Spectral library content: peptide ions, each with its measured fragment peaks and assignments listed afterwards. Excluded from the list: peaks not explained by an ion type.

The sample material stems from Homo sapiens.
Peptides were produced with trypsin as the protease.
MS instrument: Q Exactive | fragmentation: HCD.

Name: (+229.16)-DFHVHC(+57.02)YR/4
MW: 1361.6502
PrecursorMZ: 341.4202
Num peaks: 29
120.081 508 immonium F
133.043 75 immonium C(cam)
136.076 117 immonium Y
158.092 85 y1-NH3
175.119 349 y1
209.140 294 internal HV-CO
230.170 326 whole tag
237.135 171 internal HV
241.097 16 y3-NH3++
257.139 23 internal FH-CO
285.135 53 internal FH
291.138 19 y6+++
298.097 25 internal HC(+57.02)
315.165 23 b3++
318.140 225 y4++
321.156 82 y2-NH3
338.183 300 y2
345.197 999 b1
367.674 19 y5++
384.203 27 internal FHV
464.271 209 a2
481.188 90 y3-NH3
492.266 301 b2
498.213 371 y3
601.331 93 a3
618.248 21 y4-NH3
629.325 217 b3
635.273 248 y4
734.342 64 y5
Match probability: 0.99

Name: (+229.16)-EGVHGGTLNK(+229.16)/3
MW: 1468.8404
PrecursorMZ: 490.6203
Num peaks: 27
195.088 39 internal HG
198.087 12 internal GGT-H2O
216.098 12 internal GGT
230.170 507 whole tag
302.205 14 y3++
326.684 361 b4++
331.218 23 a1
355.194 260 b5++
359.211 81 b1
376.275 284 y1
383.705 312 b6++
388.239 46 a2
416.234 411 b2
425.224 298 b7-H2O++
434.229 71 b7++
473.292 95 y2-NH3
478.279 38 y7++
487.307 465 a3
515.302 999 b3
603.402 205 y3
624.368 79 a4
652.359 73 b4
704.453 93 y4
761.472 89 y5
766.407 18 b6
800.485 41 y6-H2O
818.491 177 y6
Match probability: 0.99

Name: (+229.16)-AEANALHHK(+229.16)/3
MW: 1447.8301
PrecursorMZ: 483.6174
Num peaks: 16
230.170 999 whole tag
257.171 235 y2++
273.213 67 a1
275.125 52 internal HH
301.207 45 b1
325.699 69 y3++
376.276 830 y1
430.253 211 b2
501.287 333 b3
513.334 762 y2
587.334 88 a4
615.330 910 b4
658.370 261 a5
686.367 775 b5
771.456 87 a6
799.451 299 b6
Match probability: 0.99

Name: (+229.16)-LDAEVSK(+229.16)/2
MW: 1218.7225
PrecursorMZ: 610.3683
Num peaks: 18
230.170 999 whole tag
315.259 208 a1
343.254 204 b1
376.275 487 y1
458.281 519 b2
463.307 304 y2
529.319 132 b3
562.376 233 y3
601.366 46 precursor-H2O++
630.367 89 a4
658.361 463 b4
691.420 99 y4
729.435 66 a5
757.429 207 b5
762.455 341 y5
826.443 30 b6-H2O
844.460 113 b6
877.482 272 y6
Match probability: 0.99

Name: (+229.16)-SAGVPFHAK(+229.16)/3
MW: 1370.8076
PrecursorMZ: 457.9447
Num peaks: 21
181.108 20 internal HA-CO
209.103 57 internal HA
230.170 494 whole tag
285.134 34 internal FH
292.689 314 y3++
317.203 83 b1
360.245 35 a2
376.276 600 y1
382.188 40 internal PFH
388.239 125 b2
417.268 42 a3
445.261 839 b3
447.313 903 y2
516.334 465 a4
544.329 999 b4
584.372 252 y3
641.384 90 b5
731.441 85 y4
760.455 132 a6
788.450 163 b6
828.493 55 y5
Match probability: 0.99